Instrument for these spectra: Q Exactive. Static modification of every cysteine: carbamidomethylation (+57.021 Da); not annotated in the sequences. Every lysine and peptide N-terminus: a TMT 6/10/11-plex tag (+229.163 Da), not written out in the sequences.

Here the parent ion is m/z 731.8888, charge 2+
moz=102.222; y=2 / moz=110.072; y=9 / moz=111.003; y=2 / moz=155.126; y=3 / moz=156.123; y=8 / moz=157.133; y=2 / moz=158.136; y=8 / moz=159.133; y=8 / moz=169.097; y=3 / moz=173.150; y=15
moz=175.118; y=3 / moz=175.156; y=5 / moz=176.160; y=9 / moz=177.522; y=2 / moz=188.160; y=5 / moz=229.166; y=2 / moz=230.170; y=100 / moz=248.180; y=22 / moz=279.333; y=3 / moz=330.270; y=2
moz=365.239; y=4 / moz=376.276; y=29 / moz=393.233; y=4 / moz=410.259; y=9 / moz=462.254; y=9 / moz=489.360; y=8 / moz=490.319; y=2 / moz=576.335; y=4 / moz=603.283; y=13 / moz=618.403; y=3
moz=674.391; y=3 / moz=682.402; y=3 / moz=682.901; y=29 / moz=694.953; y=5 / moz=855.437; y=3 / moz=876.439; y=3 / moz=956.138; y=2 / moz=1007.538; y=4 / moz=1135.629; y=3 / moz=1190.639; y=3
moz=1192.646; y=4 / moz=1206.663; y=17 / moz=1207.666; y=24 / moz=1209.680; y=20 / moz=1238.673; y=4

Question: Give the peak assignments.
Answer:
m/z 230.170: cleaved tag
m/z 365.239: a1
m/z 376.276: y1
m/z 393.233: b1
m/z 462.254: b2-H3PO4
m/z 489.360: y2
m/z 618.403: y3
m/z 682.901: prec-H3PO4^2+
m/z 876.439: b5-H3PO4

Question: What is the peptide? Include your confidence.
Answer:
1) YS(ph)REELK 99%

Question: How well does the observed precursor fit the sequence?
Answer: Calc. m/z 731.8890, error -0.3 ppm.

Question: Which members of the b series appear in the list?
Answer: b1.

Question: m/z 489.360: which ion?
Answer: m/z 489.360: y2, the last 2 residues (LK), charge 1+.